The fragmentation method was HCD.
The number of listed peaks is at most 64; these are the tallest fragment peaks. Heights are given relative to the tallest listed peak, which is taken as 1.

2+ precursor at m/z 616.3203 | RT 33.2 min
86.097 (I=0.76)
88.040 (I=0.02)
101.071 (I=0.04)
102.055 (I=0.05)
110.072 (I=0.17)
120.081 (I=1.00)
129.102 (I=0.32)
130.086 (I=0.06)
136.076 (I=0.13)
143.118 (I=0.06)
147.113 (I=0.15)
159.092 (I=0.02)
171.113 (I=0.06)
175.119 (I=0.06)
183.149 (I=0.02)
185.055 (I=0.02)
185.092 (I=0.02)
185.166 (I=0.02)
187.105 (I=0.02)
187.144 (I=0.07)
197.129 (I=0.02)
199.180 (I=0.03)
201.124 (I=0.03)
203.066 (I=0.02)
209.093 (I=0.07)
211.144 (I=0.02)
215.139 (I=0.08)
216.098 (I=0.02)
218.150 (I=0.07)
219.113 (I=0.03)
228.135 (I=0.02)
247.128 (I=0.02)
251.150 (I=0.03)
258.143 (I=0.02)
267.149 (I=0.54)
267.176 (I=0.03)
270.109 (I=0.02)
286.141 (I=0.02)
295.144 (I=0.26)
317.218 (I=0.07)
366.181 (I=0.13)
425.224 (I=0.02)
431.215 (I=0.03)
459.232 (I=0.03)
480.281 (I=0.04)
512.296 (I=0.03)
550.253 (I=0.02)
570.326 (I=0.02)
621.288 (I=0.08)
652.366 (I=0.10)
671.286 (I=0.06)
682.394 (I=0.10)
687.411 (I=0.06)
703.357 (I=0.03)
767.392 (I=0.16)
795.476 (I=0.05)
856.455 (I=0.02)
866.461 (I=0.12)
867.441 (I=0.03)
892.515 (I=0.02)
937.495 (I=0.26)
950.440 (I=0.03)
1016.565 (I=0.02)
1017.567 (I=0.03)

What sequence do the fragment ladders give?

A neutral mass of 1230.626 Da follows from the precursor at m/z 616.3203 with charge 2+.

y series, read from the C-terminus, beginning at water plus a proton (19.018):
y1 147.113: +128.095 = K
y2 218.150: +71.037 = A
y3 317.218: +99.068 = V
y4 480.281: +163.063 = Y
y6 652.366: +172.085 = a mass that would fit A + T
y7 767.392: +115.026 = D
y8 866.461: +99.069 = V
y9 937.495: +71.034 = A
From the final y ion to the whole peptide (MH+): 294.14 = tentatively F + F

b fragments, read from the N-terminus, starting with one proton (1.007):
b2 295.144: +294.137 = tentatively F + F
b3 366.181: +71.037 = A

The steps fix (294.137 Da)AVD(172.085 Da)YVAK, where a mass stands for residues that they leave open.

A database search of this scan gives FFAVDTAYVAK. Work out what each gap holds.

The gap of 294.137 is FF, calculated 294.137.
The gap of 172.085 is TA, calculated 172.085.
Whole peptide: calculated 1230.628 Da, measured 1230.626.

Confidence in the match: secure
Assignments:
imm D	88.040
imm F	120.081
y1-H2O	129.102
y1-NH3	130.086
imm Y	136.076
int(AV-CO)	143.118
y1	147.113
int(AV)	171.113
y2-NH3	201.124
y2	218.150
int(FA)	219.113
a2	267.149
int(AVD)	286.141
b2	295.144
y3	317.218
b3	366.181
y8-NH3++	425.224
y4	480.281
y6	652.366
y7	767.392
y8	866.461
y9	937.495